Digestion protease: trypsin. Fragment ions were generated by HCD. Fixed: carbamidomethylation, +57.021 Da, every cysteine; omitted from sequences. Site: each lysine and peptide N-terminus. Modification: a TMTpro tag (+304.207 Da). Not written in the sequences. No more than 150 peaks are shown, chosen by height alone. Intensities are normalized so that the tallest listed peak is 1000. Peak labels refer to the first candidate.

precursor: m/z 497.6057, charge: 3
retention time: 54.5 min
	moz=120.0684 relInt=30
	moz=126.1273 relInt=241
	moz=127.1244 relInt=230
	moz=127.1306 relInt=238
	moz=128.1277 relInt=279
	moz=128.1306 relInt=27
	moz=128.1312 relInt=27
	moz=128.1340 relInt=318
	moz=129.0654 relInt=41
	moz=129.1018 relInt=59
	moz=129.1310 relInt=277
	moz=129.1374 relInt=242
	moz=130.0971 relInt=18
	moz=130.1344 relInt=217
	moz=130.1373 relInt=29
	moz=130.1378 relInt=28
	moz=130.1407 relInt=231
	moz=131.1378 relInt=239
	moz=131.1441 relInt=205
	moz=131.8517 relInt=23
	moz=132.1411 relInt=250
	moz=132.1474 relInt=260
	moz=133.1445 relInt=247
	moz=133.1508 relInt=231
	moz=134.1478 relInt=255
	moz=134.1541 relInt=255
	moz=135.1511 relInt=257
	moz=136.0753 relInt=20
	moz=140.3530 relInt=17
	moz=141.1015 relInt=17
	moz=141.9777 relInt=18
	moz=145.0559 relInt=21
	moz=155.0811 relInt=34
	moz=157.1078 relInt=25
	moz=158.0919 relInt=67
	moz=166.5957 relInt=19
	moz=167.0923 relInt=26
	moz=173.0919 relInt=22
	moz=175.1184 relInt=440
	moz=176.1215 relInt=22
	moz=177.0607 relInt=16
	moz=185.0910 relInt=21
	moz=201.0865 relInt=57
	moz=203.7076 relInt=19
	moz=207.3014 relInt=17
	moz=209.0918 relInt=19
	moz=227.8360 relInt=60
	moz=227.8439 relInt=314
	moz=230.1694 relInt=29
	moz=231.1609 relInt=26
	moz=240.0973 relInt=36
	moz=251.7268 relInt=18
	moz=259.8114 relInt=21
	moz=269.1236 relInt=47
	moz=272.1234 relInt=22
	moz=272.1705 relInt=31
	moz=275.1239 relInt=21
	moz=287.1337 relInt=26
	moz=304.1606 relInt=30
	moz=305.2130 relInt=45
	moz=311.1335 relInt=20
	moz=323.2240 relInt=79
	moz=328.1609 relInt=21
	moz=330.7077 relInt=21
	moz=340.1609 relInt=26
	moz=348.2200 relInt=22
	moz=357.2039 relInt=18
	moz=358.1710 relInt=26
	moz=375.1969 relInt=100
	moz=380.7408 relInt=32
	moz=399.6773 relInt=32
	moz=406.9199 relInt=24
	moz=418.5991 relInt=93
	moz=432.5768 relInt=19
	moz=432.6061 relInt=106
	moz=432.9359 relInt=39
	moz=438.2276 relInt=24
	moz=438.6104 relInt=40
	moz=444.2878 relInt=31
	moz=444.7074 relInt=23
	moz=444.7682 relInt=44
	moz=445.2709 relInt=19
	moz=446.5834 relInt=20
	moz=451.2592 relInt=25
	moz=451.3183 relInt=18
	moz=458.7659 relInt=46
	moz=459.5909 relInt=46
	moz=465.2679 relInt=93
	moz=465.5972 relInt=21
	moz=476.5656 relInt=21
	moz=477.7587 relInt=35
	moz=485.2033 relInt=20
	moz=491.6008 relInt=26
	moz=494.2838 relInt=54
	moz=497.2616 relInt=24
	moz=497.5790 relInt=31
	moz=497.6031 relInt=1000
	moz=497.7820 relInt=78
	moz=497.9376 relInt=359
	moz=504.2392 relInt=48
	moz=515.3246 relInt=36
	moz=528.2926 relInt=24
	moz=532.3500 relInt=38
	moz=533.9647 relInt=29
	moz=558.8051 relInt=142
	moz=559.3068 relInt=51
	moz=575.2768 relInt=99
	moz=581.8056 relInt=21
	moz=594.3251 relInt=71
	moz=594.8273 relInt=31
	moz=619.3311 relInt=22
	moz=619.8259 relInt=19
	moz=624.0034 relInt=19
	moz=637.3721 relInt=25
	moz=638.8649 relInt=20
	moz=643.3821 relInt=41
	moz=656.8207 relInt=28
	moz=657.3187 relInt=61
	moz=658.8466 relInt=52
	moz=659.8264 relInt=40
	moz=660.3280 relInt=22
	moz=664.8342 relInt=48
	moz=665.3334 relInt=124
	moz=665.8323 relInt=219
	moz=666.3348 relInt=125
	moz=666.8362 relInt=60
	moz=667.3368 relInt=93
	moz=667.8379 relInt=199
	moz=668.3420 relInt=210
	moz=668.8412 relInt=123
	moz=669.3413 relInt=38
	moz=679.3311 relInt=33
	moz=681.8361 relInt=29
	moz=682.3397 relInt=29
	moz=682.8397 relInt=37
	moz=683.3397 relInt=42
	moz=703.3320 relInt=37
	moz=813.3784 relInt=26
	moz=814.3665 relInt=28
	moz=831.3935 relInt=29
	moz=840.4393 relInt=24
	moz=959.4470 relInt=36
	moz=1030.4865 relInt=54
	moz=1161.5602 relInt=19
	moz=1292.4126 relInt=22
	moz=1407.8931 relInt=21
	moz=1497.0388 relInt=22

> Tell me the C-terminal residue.
Arginine (R).

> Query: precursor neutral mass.
It comes to 1489.795 Da, via (m/z − 1.00728) × 3.

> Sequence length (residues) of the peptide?
The peptide has 10 residues.

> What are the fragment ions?
- 175.12: y1
- 304.16: y2
- 375.20: y3
- 504.24: y4
- 575.28: y5
- 703.33: y6
- 831.39: y7
- 959.45: y8
- 1030.49: y9
- 231.16: b1(2+)
- 532.35: b2
- 330.71: b3(2+)
- 458.77: b5(2+)
- 494.28: b6(2+)
- 558.81: b7(2+)
- 594.33: b8(2+)
- 658.85: b9(2+)
- 157.11: y1-18
- 158.09: y1-17
- 287.13: y2-17
- 358.17: y3-17
- 813.38: y7-18
- 814.37: y7-17
- 515.32: b2-17
- 643.38: b3-17
- 491.60: parent-18(3+)
- 497.60: parent(3+)
- 272.12: int. AEA
- 328.16: int. AQQ
- 305.21: whole tag
- 126.13: reporter ion
- 127.12: reporter ion
- 127.13: reporter ion
- 128.13: reporter ion
- 128.13: reporter ion
- 128.13: reporter ion
- 128.13: reporter ion
- 129.13: reporter ion
- 129.14: reporter ion
- 130.13: reporter ion
- 130.14: reporter ion
- 130.14: reporter ion
- 130.14: reporter ion
- 131.14: reporter ion
- 131.14: reporter ion
- 132.14: reporter ion
- 132.15: reporter ion
- 133.14: reporter ion
- 133.15: reporter ion
- 134.15: reporter ion
- 134.15: reporter ion
- 135.15: reporter ion
- 176.12: y1 13C
- 497.94: parent(3+) 13C
- 559.31: b7(2+) 13C
- 594.83: b8(2+) 13C

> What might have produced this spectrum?
RAQQQAEAER
Match probability: 99%